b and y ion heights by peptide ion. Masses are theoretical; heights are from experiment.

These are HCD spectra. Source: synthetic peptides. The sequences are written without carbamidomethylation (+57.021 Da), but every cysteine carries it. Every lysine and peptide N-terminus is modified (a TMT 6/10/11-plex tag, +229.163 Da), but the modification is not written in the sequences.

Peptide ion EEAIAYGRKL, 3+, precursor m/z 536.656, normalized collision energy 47
132.1019	1	y1
323.2341	2	y3++
351.7448	3	y4++
359.2128	36	b1
433.2765	3	y5++
468.7950	5	y6++
488.2554	80	b2
489.3598	25	y2
525.3371	2	y7++
559.2925	100	b3
560.3034	26	b8++
560.8557	3	y8++
625.3770	4	y9++
672.3766	37	b4
702.4824	2	y4
743.4137	20	b5
865.5457	3	y5
906.4770	2	b6
936.5828	6	y6
1049.6669	2	y7
1119.5996	1	b8
1120.7040	2	y8

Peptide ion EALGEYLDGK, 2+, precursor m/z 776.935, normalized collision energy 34
359.2128	30	b1
376.2757	6	y1
430.2499	31	b2
433.2972	100	y2
543.3340	24	b3
548.3242	17	y3
600.3555	8	b4
661.4082	10	y4
729.3980	22	b5
824.4716	15	y5
892.4614	10	b6
953.5141	3	y6
1005.5454	5	b7
1010.5356	16	y7
1120.5724	31	b8
1123.6196	6	y8
1177.5939	2	b9
1194.6567	9	y9

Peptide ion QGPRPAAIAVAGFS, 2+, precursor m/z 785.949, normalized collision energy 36
253.1183	13	y2
310.1397	2	y3
358.2288	9	b1
381.1768	2	y4
415.2502	3	b2
454.2692	7	b7++
510.8112	25	b8++
546.3298	100	b9++
595.8640	76	b10++
631.3826	53	b11++
659.8933	71	b12++
668.4041	3	b4
733.4275	9	b13++
907.5311	3	b7
1020.6152	5	b8
1091.6523	17	b9
1156.6473	1	y12
1190.7207	6	b10
1213.6688	4	y13
1261.7578	4	b11
1318.7793	10	b12

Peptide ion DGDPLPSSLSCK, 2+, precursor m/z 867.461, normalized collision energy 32
345.1971	18	b1
376.2757	9	y1
402.2186	3	b2
504.2733	3	y7++
517.2455	100	b3
536.3064	7	y2
614.2983	6	b4
623.3384	11	y3
727.3824	19	b5
736.4225	3	y4
823.4545	5	y5
824.4351	2	b6
910.4865	3	y6
911.4672	2	b7
998.4992	2	b8
1007.5393	43	y7
1111.5833	3	b9
1120.6234	3	y8
1198.6154	1	b10
1217.6761	57	y9
1332.7031	1	y10
1358.6460	1	b11
1389.7245	8	y11

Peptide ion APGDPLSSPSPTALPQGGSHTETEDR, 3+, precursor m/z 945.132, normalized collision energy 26
175.1190	8	y1
290.1459	5	y2
301.2073	14	b1
520.2361	6	y4
544.7338	4	y10++
570.3085	54	b4
649.2787	4	y5
657.2895	100	y12++
667.3613	2	b5
713.8315	14	y13++
749.3500	4	y14++
750.3264	6	y6
780.4453	18	b6
848.4003	19	y16++
867.4774	17	b7
887.3854	4	y7
891.9163	2	y17++
940.4427	21	y18++
954.5094	44	b8
983.9587	4	y19++
1027.4747	3	y20++
1031.4388	3	y9
1042.5342	2	b20++
1088.4603	8	y10
1132.5431	17	y22++
1138.5941	22	b10
1157.5792	2	b22++
1216.5189	3	y11
1267.0938	3	y25++
1272.6244	2	b24++
1313.5717	69	y12
1330.1379	2	b25++
1407.7317	5	b13
1426.6558	3	y13
1520.8158	12	b14

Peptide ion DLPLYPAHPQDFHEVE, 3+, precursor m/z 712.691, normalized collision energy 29
148.0604	19	y1
247.1288	20	y2
345.1971	12	b1
376.1714	3	y3
458.2812	36	b2
500.7222	8	y8++
513.2303	15	y4
555.3340	19	b3
568.8187	36	b8++
569.2516	8	y9++
653.2966	15	y11++
660.2988	10	y5
668.4180	75	b4
681.3744	7	b10++
734.8282	3	y12++
738.8879	63	b11++
775.3257	3	y6
812.4221	100	b12++
831.4814	80	b5
880.9515	34	b13++
928.5341	3	b6
945.4728	22	b14++
999.5712	46	b7
1136.6301	12	b8
1208.5331	2	y10
1305.5858	5	y11

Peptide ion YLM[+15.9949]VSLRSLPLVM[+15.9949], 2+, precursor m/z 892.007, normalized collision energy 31
166.0532	17	y1
265.1216	25	y2
393.2336	50	b1
475.2585	50	y4
506.3176	25	b2
598.3390	8	b8++
653.3530	8	b3
654.8810	25	b9++
703.4073	8	b10++
752.4214	8	b4
759.9494	50	b11++
809.4836	100	b12++
839.4534	8	b5
1308.7548	8	b9

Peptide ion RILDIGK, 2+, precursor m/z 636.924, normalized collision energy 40
364.2368	4	b4++
376.2757	25	y1
386.2713	46	b1
433.2972	34	y2
499.3554	7	b2
546.3813	100	y3
612.4395	13	b3
661.4082	19	y4
727.4664	99	b4
774.4922	13	y5
840.5505	4	b5
887.5764	18	y6
897.5719	5	b6

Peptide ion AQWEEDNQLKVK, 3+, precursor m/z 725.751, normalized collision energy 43
301.2073	87	b1
376.2757	80	y1
416.8047	7	y3++
429.2659	100	b2
473.3467	6	y4++
475.3441	48	y2
537.3760	7	y5++
594.3975	15	y6++
615.3452	34	b3
651.9109	3	y7++
744.3878	33	b4
832.6021	15	y3
850.9540	5	b10++
873.4304	13	b5
945.6861	6	y4
988.4573	26	b6
1102.5002	11	b7
1187.7876	3	y6
1230.5588	11	b8
1343.6429	7	b9

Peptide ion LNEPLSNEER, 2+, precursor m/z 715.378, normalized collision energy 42
175.1190	83	y1
304.1616	68	y2
343.2543	47	b1
433.2041	9	y3
457.2972	61	b2
547.2471	8	y4
586.3398	100	b3
634.2791	10	y5
683.3926	17	b4
747.3632	8	y6
796.4766	19	b5
844.4159	74	y7
883.5087	9	b6
973.4585	8	y8
997.5516	11	b7
1087.5015	22	y9
1255.6367	7	b9

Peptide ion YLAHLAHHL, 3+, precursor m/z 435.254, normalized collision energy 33
132.1019	6	y1
136.0781	1	imm. Y
269.1608	65	y2
295.6741	1	y5++
357.7104	66	b4++
364.2036	9	y6++
393.2336	26	b1
399.7221	1	y7++
406.2197	12	y3
414.2525	23	b5++
449.7710	25	b6++
477.2568	20	y4
506.3176	45	b2
518.3005	17	b7++
577.3547	100	b3
586.8300	2	b8++
590.3409	14	y5
714.4136	18	b4
727.3998	3	y6
827.4977	12	b5
898.5348	21	b6
1035.5938	2	b7